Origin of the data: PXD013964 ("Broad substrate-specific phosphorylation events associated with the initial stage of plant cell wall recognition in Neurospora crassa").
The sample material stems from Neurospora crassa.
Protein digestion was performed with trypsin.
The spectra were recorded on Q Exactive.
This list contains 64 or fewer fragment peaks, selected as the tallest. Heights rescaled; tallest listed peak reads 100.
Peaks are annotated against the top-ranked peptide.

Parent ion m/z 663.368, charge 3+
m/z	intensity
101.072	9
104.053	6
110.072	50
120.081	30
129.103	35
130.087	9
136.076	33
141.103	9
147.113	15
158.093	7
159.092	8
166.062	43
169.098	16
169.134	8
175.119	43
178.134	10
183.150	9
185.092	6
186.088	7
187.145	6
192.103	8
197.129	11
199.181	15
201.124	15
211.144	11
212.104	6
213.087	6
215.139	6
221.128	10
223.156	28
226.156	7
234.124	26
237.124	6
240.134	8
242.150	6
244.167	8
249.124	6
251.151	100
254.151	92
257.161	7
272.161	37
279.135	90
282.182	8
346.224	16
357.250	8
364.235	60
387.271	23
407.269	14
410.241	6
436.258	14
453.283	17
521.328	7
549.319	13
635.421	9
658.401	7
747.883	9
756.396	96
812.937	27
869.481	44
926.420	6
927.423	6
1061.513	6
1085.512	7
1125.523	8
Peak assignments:
ion	m/z
imm(Q)	101.072
imm(H)	110.072
internal PA-CO	141.103
y1-NH3	158.093
internal PA	169.098
y1	175.119
internal IP-CO	183.150
internal IP	211.144
a2	223.156
internal LQ	242.150
b2	251.151
y2-NH3	257.161
internal IPA	282.182
b3-H2O	346.224
b3	364.235
y3	387.271
internal PALQ	410.241
y5	658.401
y13-NH3^2	747.883
y13^2	756.396
y14^2	812.937
y15^2	869.481
Plausible peptides:
#1 IHLIPALQAEEDRDLVR (confidence 90%)
Mods: none | Molecular formula: C87H146N26O27 | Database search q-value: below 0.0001 | Stretches of unproven order: I1-H2, P5-D12, R13-D14, L15-V16